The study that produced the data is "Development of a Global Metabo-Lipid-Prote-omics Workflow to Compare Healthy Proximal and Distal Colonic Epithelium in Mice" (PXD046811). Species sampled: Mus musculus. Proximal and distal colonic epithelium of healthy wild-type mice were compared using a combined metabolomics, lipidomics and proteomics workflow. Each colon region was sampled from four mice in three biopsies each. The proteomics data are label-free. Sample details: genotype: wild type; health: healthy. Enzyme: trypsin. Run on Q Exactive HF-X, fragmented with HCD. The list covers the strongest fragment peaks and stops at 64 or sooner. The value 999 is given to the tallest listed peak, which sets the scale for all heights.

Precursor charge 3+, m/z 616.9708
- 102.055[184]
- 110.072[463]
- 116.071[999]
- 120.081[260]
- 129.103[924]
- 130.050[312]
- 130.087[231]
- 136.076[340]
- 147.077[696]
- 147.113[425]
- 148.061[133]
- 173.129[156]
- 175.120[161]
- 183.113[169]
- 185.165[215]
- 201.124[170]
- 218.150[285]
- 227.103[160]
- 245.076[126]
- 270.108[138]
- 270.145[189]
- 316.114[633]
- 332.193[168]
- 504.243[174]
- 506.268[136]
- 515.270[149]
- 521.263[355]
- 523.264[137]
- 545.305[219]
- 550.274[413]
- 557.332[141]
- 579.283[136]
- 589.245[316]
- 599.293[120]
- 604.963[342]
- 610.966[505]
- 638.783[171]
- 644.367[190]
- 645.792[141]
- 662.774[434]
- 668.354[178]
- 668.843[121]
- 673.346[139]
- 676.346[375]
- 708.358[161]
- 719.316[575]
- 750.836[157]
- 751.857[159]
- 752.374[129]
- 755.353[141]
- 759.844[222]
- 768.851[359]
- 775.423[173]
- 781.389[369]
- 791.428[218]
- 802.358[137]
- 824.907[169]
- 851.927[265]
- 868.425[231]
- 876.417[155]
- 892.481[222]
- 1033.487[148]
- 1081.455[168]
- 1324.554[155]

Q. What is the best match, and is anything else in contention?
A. EDYKFHHTFSPEIAK
Confidence in the match: almost certain

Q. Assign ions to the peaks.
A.
a1: 102.06
H immonium: 110.07
F immonium: 120.08
y1-18: 129.10
y1-17: 130.09
Y immonium: 136.08
y1: 147.11
y2-17: 201.12
y2: 218.15
b2: 245.08
y9-18^2: 506.27
y9^2: 515.27
y5: 557.33
precursor-18^3: 610.97
y6: 644.37
b12-18^2: 750.84
b12^2: 759.84
y7: 791.43
b6-18: 802.36
y14-17^2: 851.93
y8: 892.48

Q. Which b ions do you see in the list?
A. b2 and b12.

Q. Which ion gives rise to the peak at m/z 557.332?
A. Assignment for m/z 557.332: y5, i.e. the last 5 residues (PEIAK), charge 1+.

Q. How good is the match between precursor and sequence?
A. m/z (calc) = 616.9687; error = +3.4 ppm.